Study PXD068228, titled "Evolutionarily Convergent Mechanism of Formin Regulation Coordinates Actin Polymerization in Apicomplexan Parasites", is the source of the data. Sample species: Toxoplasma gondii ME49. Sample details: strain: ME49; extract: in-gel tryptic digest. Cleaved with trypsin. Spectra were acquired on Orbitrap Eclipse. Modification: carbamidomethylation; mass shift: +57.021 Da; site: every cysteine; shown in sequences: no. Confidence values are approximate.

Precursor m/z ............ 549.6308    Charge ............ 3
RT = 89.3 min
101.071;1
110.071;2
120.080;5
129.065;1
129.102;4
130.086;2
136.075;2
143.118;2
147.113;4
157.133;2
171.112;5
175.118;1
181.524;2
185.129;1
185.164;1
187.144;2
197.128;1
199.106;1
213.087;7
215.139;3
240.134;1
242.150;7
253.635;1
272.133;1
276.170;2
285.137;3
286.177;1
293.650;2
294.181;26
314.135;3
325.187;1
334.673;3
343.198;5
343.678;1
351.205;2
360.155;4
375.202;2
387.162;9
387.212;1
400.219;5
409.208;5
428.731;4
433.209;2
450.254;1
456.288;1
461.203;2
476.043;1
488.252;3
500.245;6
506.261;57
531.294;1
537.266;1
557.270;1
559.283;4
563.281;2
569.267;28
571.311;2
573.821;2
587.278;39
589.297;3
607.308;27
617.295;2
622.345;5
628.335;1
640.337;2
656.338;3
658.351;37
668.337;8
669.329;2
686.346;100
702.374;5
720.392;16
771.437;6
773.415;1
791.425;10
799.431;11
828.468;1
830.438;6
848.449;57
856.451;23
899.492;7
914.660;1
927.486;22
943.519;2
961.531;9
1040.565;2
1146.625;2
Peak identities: y1 147.113, y2 294.181, y3 409.208, y4 506.261, y4 2+ 253.635, y5 607.308, y6 720.392, y7 791.425, y8 848.449, y9 961.531, b2 272.133, b3 387.162, b4 500.245, b5 587.278, b6 686.346, b6 2+ 343.678, b7 799.431, b7 2+ 400.219, b8 856.451, b8 2+ 428.731, b9 927.486, b10 1040.565, b11 2+ 571.311, y1-H2O 129.102, y1-NH3 130.086, y2-H2O 276.170, y4-H2O 488.252, y5-H2O 589.297, y7-H2O 773.415, y7-H2O 2+ 387.212, y8-H2O 830.438, y9-H2O 943.519, y12-NH3 2+ 622.345, b5-H2O 569.267, b5-H2O 2+ 285.137, b6-H2O 668.337, b6-H2O 2+ 334.673, a5 559.283, a6 658.351, a7 771.437, a9 899.492, int(GA-CO) 101.071, int(GA) 129.065, int(LG-CO) 143.118, int(AL-CO) 157.133, int(LG) 171.112, int(AL) 185.129, int(LT-CO) 187.144, int(LT-H2O) 197.128, int(TP) 199.106, int(PD) 213.087, int(LT) 215.139, int(LGA) 242.150, int(ALT) 286.177, int(TPD) 314.135, int(GALT) 343.198, int(PDF) 360.155, int(TPDF) 461.203, immonium F 120.080
Candidate peptides:
#1 RDDLSVLGALTPDFK (prob. 99%)
Mods: none | Elemental formula: C73H119N19O24 | Error: +1.8 ppm | Explained intensity: 92% | Bond coverage: 13 of 14 | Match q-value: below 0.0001 | Source protein: Rhoptry protein ROP9 (ROP9, S8F3X8) | Residues: 198-212 | Taxon: Toxoplasma gondii | Measured neutral mass: 1645.871 Da